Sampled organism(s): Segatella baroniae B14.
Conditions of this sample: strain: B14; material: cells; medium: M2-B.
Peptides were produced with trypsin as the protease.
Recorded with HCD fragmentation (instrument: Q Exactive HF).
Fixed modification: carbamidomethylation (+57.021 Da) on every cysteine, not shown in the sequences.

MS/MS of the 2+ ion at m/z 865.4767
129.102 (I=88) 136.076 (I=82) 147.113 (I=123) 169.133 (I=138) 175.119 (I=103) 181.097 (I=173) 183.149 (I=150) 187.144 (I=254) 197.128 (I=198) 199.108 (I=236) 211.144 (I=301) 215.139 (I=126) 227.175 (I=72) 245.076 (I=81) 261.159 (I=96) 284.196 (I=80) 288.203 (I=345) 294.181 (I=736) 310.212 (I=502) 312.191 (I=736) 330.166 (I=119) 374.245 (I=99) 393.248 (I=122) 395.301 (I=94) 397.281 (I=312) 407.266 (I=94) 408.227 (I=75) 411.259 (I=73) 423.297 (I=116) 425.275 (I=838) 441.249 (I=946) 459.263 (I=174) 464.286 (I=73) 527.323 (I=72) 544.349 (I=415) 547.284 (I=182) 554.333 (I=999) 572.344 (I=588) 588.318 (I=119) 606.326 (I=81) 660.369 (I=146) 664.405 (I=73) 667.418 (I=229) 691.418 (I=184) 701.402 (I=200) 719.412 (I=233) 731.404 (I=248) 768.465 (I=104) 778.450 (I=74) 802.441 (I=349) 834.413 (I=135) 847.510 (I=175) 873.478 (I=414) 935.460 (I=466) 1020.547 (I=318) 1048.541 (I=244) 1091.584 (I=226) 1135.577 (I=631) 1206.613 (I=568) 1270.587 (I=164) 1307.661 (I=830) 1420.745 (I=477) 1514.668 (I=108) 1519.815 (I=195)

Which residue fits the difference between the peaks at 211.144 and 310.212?
For a gap of 99.068, the match is valine (V), with residue mass 99.068.

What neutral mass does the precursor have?
Result 1728.939 Da; calc: (m/z − 1.00728) × 2.

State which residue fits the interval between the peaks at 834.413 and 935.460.
The difference is 101.047, which corresponds to threonine (T), residue mass 101.048.

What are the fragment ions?
175.119 (y1), 288.203 (y2), 834.413 (y7), 935.460 (y8), 1048.541 (y9), 1135.577 (y10), 1206.613 (y11), 1307.661 (y12), 1420.745 (y13), 1519.815 (y14), 211.144 (b2), 310.212 (b3), 423.297 (b4), 664.405 (b7-H2O), 183.149 (a2), 395.301 (a4), 411.259 (int. PVLT)

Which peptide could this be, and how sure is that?
LPVLTASITNAETMLR
Match confidence: 99%
Also possible: none found

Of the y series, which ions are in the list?
y1, y2, y7, y8, y9, y10, y11, y12, y13 and y14.

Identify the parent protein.
Alpha-2-macroglobulin family N-region (PBR_0909, D8DVA9), residues 1489 to 1504.